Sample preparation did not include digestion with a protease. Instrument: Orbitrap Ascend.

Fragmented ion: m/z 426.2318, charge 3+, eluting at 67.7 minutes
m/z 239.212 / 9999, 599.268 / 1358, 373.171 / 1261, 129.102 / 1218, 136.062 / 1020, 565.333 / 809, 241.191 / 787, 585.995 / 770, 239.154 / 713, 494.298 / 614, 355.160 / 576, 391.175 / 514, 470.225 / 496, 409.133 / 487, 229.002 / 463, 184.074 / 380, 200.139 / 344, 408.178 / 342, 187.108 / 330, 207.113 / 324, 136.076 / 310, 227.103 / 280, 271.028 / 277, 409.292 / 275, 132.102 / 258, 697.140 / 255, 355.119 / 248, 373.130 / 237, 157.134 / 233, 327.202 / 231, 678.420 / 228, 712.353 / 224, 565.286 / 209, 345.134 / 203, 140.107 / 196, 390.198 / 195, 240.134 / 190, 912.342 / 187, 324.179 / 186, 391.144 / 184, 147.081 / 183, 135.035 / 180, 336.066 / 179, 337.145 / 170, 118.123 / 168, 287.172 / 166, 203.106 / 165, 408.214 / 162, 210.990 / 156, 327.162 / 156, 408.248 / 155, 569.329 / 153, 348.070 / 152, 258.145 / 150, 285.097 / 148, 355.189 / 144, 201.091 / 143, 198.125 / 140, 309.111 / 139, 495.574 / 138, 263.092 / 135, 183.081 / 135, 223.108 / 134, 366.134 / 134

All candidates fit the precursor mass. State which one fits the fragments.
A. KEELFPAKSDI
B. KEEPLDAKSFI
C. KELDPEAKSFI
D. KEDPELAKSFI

The answer is D. Compare the matched b and y ions: 4 for A, 5 for B, 5 for C and 9 for D.

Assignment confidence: very high, 99%
Marked peaks: 132.102 (y1), 494.298 (y4), 565.333 (y5), 678.420 (y6), 258.145 (b2), 373.171 (b3), 470.225 (b4), 599.268 (b5), 712.353 (b6), 240.134 (b2-H2O), 355.160 (b3-H2O), 227.103 (b4-NH3++), 287.172 (int. AKS)